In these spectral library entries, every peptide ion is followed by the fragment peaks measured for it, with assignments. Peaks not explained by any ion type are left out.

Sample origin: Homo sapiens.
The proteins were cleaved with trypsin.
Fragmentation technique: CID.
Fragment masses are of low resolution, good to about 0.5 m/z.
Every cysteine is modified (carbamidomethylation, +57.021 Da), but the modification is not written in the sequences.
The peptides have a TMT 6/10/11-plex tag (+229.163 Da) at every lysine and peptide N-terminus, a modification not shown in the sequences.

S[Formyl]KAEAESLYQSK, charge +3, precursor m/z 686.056
376.3 194 y1
377.4 57 y1 M+1
451.9 371 b4++
463.3 450 y2
464.4 125 y2 M+1
487.4 109 b5++
551.8 440 b6++
574.4 175 y3-NH3
591.4 445 y3
592.4 130 y3 M+1
595.4 879 b7++
652.0 999 b8++
674.4 93 a2
680.3 365 prec-H2O+++
733.5 790 b9++
754.4 573 y4
755.4 220 y4 M+1
797.6 625 b10++
841.2 138 b11++
867.6 82 y5
868.6 56 y5 M+1
954.5 182 y6
955.5 80 y6 M+1
1154.7 71 y8
P(correct): 0.85

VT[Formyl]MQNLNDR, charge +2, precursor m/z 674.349
301.3 126 a1
329.3 174 b1
387.2 70 y3-NH3
404.3 32 y3
458.3 107 b2
517.4 57 y4
561.3 44 a3
589.3 144 b3
590.2 37 b3 M+1
614.3 69 y5-NH3
631.3 97 y5
717.4 259 b4
718.4 67 b4 M+1
759.4 66 y6
831.4 359 b5
832.4 125 b5 M+1
890.4 88 y7
916.5 36 a6
944.5 279 b6
945.5 108 b6 M+1
1001.4 348 y8-H2O
1019.4 223 y8
1020.4 76 y8 M+1
1058.5 131 b7
1059.5 66 b7 M+1
1156.5 77 b8-NH3
1173.5 999 b8
1174.5 436 b8 M+1
P(correct): 0.90